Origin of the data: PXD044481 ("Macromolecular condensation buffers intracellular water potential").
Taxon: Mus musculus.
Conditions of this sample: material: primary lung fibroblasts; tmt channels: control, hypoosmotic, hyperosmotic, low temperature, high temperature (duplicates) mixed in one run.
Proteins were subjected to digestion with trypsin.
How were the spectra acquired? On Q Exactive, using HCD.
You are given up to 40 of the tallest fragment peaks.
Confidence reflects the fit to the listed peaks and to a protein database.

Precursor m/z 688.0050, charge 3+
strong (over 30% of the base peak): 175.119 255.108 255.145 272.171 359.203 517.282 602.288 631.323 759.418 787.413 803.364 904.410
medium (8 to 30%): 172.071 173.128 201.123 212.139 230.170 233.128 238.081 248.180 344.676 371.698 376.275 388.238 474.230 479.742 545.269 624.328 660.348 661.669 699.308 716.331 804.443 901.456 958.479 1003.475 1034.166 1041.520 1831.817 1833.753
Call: [+229.1629]-GTENGVNGTVTSNGADSPR - confident, 99%
Calculated monoisotopic mass: 2060.9926 Da
Error: +0.3 ppm
Explained intensity: 76%
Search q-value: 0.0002
Species: Mus musculus
Fragment annotation:
- y1 +R, 175.119
- y2 +P, 272.171
- y3 +S, 359.203
- y4 +D, 474.230
- y5 +A, 545.269
- y6 +G, 602.288
- y7 +N, 716.331
- y8 +S, 803.364
- y9 +T, 904.410
- y10 +V, 1003.475
- b2 +[+229.1629]-GT, 388.238
- b3 +E, 517.282
- b4 +N, 631.323
- b6 +GV, 787.413
- b7 +N, 901.456
- b8 +G, 958.479
- y2-NH3, 255.145
- y7-NH3, 699.308
- b9-H2O, 1041.520
- a6, 759.418
- int. NG, 172.071
- int. TV-CO, 173.128
- int. TV, 201.123
- intact tag, 230.170